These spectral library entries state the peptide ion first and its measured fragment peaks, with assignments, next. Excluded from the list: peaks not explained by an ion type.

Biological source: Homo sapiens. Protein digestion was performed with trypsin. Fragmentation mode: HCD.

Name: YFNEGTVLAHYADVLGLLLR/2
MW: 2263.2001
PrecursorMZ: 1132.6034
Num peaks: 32
120.081 36 imm(F)
136.076 33 imm(Y)
175.119 31 y1+
201.123 8 int(TV)
244.092 15 int(NE)
283.143 22 a2+
288.203 11 y2+
311.138 16 b2+
401.286 12 y3+
425.181 13 b3+
554.219 8 b4+
571.392 23 y5+
635.374 8 y11++
684.478 16 y6+
694.278 12 b6-H2O+
695.265 11 b6-NH3+
783.544 60 y7+
793.347 12 b7-H2O+
794.333 11 b7-NH3+
855.991 13 y16++
898.576 20 y8+
969.613 47 y9+
977.527 13 y18++
1123.607 11 precursor-H2O++
1124.101 25 precursor-NH3++
1269.731 100 y11+
1340.768 99 y12+
1453.849 66 y13+
1481.671 10 b13+
1552.928 20 y14+
1653.980 8 y15+
1710.985 14 y16+
Match probability: 99%

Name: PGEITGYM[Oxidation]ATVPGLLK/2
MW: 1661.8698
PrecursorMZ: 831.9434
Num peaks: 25
127.087 6 a2+
129.102 19 y1-H2O+
130.087 11 y1-NH3+
136.076 16 imm(Y)
147.113 21 y1+
155.082 40 b2+
215.140 5 int(IT)
256.129 11 a3+
260.197 19 y2+
268.166 28 int(PGL)
284.124 93 b3+
369.213 23 a4+
381.250 12 int(PGLL)
397.208 17 b4+
430.302 5 y4+
480.245 5 b5-H2O+
498.257 5 b5+
527.356 100 y5+
626.425 7 y6+
718.339 5 b7+
727.471 5 y7+
798.512 9 y8+
881.543 6 y9-CH4SO+
1101.628 8 y11-CH4SO+
1202.687 9 y12-CH4SO+
Match probability: 99%

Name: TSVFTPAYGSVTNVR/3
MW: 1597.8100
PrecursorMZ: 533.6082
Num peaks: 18
120.080 9 imm(F)
136.075 100 imm(Y)
161.091 8 a2+
169.096 14 int(PA)
175.118 10 y1+
270.143 32 b3-H2O+
329.186 8 y6-H2O++
388.228 12 y3+
435.222 8 b4+
489.276 83 y4+
518.259 12 b5-H2O+
523.276 14 y10-H2O++
588.342 42 y5+
675.378 42 y6+
704.353 10 b7+
732.394 76 y7+
895.459 40 y8+
1063.549 9 y10+
Match probability: 99%

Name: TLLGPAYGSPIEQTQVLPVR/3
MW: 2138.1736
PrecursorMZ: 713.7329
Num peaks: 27
101.072 26 imm(Q)
136.076 98 imm(Y)
155.082 11 int(GP)
169.098 16 int(PA)
175.120 51 y1+
183.150 29 int(PI-CO)
187.144 92 a2+
197.130 14 b2-H2O+
211.144 20 int(PI)
212.103 12 int(QT-H2O)
215.139 72 b2+
226.119 23 int(GPA)
230.114 22 int(QT)
240.098 18 int(EQ-H2O)
258.109 11 int(EQ)
354.214 32 y3-NH3+
371.241 100 y3+
484.325 78 y4+
583.393 66 y5+
694.428 13 y6-NH3+
711.454 52 y6+
812.500 48 y7+
842.444 15 b9-H2O+
923.541 17 y8-NH3+
940.567 26 y8+
1052.580 16 b11-H2O+
1069.605 24 y9+
Match probability: 99%

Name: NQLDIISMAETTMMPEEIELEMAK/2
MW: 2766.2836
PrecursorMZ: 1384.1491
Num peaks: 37
243.108 13 b2+
349.189 12 y3+
356.191 8 b3+
471.218 23 b4+
478.232 11 y4+
567.277 6 b5-NH3+
584.302 33 b5+
591.315 6 y5+
680.360 10 b6-NH3+
697.386 27 b6+
720.358 11 y6+
897.448 11 b8-H2O+
915.457 13 b8+
968.484 5 b9-H2O+
969.472 7 b9-NH3+
986.497 17 b9+
1115.539 16 b10+
1188.579 100 y10+
1198.576 5 b11-H2O+
1216.585 12 b11+
1299.625 12 b12-H2O+
1317.629 6 b12+
1319.619 51 y11+
1375.147 7 precursor-H2O++
1375.642 14 precursor-NH3++
1430.663 15 b13-H2O+
1448.671 9 b13+
1450.661 29 y12+
1551.708 22 y13+
1561.710 6 b14-H2O+
1562.703 7 b14-H2O+ M+1
1579.716 17 b14+
1652.756 19 y14+
1781.795 17 y15+
1852.839 19 y16+
2070.917 14 y18+
2183.977 5 y19+
Match probability: 98%